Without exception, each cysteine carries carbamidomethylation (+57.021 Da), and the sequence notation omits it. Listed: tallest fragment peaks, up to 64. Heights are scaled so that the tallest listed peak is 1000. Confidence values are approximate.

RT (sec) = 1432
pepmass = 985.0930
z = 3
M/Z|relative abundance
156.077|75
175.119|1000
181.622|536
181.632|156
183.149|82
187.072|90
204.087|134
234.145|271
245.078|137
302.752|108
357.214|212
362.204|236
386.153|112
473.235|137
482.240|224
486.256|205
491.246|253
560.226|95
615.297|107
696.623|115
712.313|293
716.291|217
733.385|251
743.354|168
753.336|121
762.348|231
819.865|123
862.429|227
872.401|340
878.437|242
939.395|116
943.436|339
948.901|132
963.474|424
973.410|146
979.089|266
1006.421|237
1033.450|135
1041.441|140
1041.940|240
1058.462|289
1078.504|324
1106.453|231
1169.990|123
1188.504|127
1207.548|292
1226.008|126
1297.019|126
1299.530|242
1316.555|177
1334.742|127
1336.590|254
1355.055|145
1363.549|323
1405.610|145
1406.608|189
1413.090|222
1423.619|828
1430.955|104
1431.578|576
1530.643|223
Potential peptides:
- KVEEEQEADEEDVSEEDTENKEGASK: 0.99
Mods: none; Theoretical neutral mass: 2952.2480 Da; Precursor error: +3.1 ppm; Share of listed intensity explained: 67%; Bonds covered: 21 of 25; Source protein: Thioredoxin-related transmembrane protein 1 (Tmx1, G3ILB1); Protein positions: 232-257; Neutral mass: 2952.257 Da
Peaks accounted for: 234.15 (y2) | 362.20 (y4) | 491.25 (y5) | 733.39 (y7) | 862.43 (y8) | 963.47 (y9) | 482.24 (y9^2) | 1078.50 (y10) | 1207.55 (y11) | 1336.59 (y12) | 1423.62 (y13) | 712.31 (y13^2) | 1041.44 (y19^2) | 1169.99 (y21^2) | 1363.55 (y24^2) | 1413.09 (y25^2) | 357.21 (b3) | 486.26 (b4) | 615.30 (b5) | 743.35 (b6) | 872.40 (b7) | 943.44 (b8) | 1058.46 (b9) | 1316.56 (b11) | 1431.58 (b12) | 716.29 (b12^2) | 1530.64 (b13) | 473.24 (y5-18) | 1405.61 (y13-18) | 753.34 (y14-17^2) | 939.40 (y17-18^2) | 1226.01 (y22-17^2) | 1299.53 (b11-17) | 979.09 (p-18^3) | 187.07 (internal AD) | 245.08 (internal DE) | 1041.94 (y19^2 13C) | 1406.61 (y13-18 13C)

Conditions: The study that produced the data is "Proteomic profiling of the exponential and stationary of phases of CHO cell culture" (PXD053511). The biological material was derived from Cricetulus griseus. Sample details: strain: CHO-K1GS (non-antibody producing); material: cell pellet; medium: CD FortiCHO with 4 mM L-glutamine; treatment: cycloheximide before harvest; dose: 100 µg/ml for 5 min; time: 96 h (exponential phase). The sample was digested using trypsin. Instrument: Orbitrap Eclipse; fragmentation: HCD.